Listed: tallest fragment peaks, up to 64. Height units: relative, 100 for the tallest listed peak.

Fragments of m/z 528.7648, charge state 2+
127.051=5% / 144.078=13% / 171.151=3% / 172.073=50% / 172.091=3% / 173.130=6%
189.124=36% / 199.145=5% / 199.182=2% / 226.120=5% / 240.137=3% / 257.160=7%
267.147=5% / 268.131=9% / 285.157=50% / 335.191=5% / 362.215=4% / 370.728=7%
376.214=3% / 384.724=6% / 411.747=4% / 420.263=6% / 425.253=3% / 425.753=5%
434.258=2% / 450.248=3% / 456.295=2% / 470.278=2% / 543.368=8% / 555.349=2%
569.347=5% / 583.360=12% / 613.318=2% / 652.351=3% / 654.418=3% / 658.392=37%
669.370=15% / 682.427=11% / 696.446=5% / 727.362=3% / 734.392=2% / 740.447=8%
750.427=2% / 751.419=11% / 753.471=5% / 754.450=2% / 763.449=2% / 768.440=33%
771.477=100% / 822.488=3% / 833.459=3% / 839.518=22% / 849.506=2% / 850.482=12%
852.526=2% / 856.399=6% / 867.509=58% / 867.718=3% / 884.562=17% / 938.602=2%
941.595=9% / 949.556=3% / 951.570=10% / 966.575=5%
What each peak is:
| m/z | ion |
|---|---|
| 450.248 | y4 |
| 613.318 | y5 |
| 727.362 | y6 |
| 856.399 | y7 |
| 173.130 | a2 |
Ranked matches:
  SLENYFAGR: strong, 90%
Mods: none
Error: +10.8 ppm
Cleavages seen: 4 of 8
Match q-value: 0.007
Residues the ladder does not order: S1-L2, F6-R9

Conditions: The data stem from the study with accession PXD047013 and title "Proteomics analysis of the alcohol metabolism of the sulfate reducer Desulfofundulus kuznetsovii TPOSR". Sampled organism(s): Desulfofundulus sp. TPOSR. Sample conditions: strain: TPOSR (DSM 110707); genome: GCF_011393055.1; material: cells; treatment: methanol (20 mM) as electron donor; time: mid-exponential phase. Proteins were subjected to digestion with trypsin. The fragmentation method was HCD, and the measurements were made on Orbitrap Exploris 480.